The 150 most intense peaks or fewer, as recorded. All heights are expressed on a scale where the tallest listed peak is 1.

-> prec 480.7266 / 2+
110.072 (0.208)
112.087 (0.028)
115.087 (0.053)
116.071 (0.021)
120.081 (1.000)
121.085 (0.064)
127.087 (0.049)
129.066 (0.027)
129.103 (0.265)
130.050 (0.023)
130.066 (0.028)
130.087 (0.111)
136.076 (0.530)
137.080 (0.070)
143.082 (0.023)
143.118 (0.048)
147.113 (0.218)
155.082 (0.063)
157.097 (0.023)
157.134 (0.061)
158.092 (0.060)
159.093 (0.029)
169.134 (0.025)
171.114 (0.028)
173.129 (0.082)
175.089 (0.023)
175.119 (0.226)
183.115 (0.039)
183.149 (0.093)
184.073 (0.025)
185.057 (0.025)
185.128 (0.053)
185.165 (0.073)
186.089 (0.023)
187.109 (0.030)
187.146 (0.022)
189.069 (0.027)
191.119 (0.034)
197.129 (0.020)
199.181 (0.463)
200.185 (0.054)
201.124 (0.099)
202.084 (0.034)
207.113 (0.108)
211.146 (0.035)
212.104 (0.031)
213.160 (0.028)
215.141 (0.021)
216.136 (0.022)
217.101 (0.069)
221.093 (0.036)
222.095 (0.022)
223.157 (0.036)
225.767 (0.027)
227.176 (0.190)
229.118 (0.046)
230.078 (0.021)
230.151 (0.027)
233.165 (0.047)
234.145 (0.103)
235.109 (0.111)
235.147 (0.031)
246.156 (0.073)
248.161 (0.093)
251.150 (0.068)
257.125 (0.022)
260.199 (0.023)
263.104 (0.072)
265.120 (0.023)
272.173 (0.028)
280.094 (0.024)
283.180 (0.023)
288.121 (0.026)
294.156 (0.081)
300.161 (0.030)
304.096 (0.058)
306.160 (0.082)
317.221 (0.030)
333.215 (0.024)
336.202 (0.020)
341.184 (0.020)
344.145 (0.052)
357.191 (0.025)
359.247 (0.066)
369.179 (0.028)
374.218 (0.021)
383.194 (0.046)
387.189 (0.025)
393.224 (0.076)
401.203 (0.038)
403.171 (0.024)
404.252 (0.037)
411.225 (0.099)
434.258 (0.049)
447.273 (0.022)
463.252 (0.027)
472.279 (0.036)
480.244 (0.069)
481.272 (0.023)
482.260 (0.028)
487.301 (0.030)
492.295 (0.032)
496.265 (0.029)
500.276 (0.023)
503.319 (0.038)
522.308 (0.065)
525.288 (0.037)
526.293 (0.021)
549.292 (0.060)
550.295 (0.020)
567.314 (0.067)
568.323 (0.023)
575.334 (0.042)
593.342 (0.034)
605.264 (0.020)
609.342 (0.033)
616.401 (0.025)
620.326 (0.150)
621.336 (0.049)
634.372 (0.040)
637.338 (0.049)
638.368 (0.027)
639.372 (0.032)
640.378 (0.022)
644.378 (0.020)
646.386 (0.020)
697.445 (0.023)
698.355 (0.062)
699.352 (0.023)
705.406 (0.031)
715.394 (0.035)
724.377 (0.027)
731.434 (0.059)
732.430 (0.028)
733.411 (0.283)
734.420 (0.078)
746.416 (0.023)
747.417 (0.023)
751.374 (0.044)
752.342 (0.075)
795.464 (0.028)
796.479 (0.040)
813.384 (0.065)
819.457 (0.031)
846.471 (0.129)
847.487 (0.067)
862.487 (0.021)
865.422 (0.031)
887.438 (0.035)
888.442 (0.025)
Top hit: FDMGVYTK
Match probability: 99%
Chemical formula: C44H65N9O13S | Theoretical neutral mass: 959.4423 Da | Mass error: -3.8 ppm | Bond coverage: 6 of 7 | Order taken from the database: G4-V5
Fragment ions: 120.081 immonium F, 121.085 immonium F 13C, 129.103 y(1)-H2O, 130.087 y(1)-NH3, 136.076 immonium Y, 137.080 immonium Y 13C, 147.113 y(1), 230.151 y(2)-H2O, 235.109 a(2), 248.161 y(2), 263.104 b(2), 304.096 internal DMG, 411.225 y(3), 567.314 y(5), 568.323 y(5) 13C, 698.355 y(6), 699.352 y(6) 13C, 813.384 y(7)
Likely interfering peptide: LLLADTVSK, 2+, precursor 480.29. Ions: 227.176 b(2), 234.145 y(2), 333.215 y(3), 434.258 y(4), 549.292 y(5), 620.326 y(6), 733.411 y(7)

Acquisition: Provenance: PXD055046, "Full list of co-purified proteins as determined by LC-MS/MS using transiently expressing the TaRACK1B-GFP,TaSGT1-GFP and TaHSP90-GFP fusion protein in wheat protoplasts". Biological source: Triticum aestivum. The sample: material: protoplasts; genotype: transient expression of TaSGT1-GFP; treatment: bait TaSGT1-GFP; time: 16 h after transfection; extract: immunoprecipitation eluate. Enzymatic digestion was performed using trypsin. MS/MS fragmentation: HCD.